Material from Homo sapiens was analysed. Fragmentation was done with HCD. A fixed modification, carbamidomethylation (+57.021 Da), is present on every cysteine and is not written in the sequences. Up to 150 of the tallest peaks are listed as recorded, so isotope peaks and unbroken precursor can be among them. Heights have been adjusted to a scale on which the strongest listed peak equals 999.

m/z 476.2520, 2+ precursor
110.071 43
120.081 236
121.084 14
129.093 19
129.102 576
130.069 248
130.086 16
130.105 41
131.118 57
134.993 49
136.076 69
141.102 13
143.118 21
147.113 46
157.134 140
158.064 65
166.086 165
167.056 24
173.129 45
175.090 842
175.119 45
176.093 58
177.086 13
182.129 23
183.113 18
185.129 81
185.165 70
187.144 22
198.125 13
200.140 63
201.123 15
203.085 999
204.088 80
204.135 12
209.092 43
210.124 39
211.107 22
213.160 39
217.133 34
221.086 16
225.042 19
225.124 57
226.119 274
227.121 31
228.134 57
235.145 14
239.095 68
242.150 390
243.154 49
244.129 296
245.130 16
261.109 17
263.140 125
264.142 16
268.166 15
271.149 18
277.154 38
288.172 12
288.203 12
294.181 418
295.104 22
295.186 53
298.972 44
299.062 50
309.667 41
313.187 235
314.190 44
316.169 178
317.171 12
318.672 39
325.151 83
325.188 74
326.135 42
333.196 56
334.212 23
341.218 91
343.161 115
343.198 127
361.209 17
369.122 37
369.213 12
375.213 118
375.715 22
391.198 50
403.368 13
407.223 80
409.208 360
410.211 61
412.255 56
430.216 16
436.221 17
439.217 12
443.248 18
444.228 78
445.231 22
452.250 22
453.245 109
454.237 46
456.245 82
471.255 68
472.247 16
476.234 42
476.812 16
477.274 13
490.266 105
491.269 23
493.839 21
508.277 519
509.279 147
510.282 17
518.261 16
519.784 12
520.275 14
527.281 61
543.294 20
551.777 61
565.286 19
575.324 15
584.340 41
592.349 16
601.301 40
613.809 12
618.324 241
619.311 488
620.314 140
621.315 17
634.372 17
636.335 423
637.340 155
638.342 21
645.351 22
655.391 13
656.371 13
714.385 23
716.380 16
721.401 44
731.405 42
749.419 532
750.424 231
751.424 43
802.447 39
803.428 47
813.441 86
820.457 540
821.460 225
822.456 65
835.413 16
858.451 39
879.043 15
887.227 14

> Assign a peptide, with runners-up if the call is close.
MAIQVDKF
Estimated probability: 0.99

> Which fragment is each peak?
mz,ion
120.081,F immonium
121.084,F immonium 13C
157.134,internal AI-CO
166.086,y1
175.090,a2
176.093,a2 13C
185.129,internal AI
200.140,internal QV-CO
203.085,b2
204.088,b2 13C
228.134,internal QV
242.150,internal IQ
243.154,internal IQ 13C
244.129,internal DK
245.130,internal DK 13C
277.154,y2-NH3
288.172,a3
294.181,y2
295.186,y2 13C
309.667,y5-H2O²⁺
313.187,internal AIQ
314.190,internal AIQ 13C
316.169,b3
317.171,b3 13C
318.672,y5²⁺
341.218,internal IQV
343.161,internal QVD
343.198,internal VDK
375.213,y6²⁺
375.715,y6²⁺ 13C
391.198,y3-H2O
409.208,y3
410.211,y3 13C
412.255,internal AIQV
444.228,b4
445.231,b4 13C
456.245,internal IQVD
471.255,internal QVDK
490.266,y4-H2O
491.269,y4-H2O 13C
508.277,y4
509.279,y4 13C
510.282,y4 13C2
543.294,b5
618.324,y5-H2O
619.311,y5-NH3
620.314,y5-NH3 13C
621.315,y5-NH3 13C2
636.335,y5
637.340,y5 13C
638.342,y5 13C2
731.405,y6-H2O
749.419,y6
750.424,y6 13C
751.424,y6 13C2
802.447,y7-H2O
803.428,y7-NH3
820.457,y7
821.460,y7 13C

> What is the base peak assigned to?
m/z 203.085 is due to b2, that is, the first 2 residues (MA), charge 1+.

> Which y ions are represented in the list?
y1, y2, y3, y4, y5, y6 and y7.

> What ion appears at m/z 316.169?
At m/z 316.169: b3, corresponding to the first 3 residues (MAI), charge 1+.

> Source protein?
Trafficking protein particle complex subunit 9 (TRAPPC9, Q96Q05), residues 938 to 945.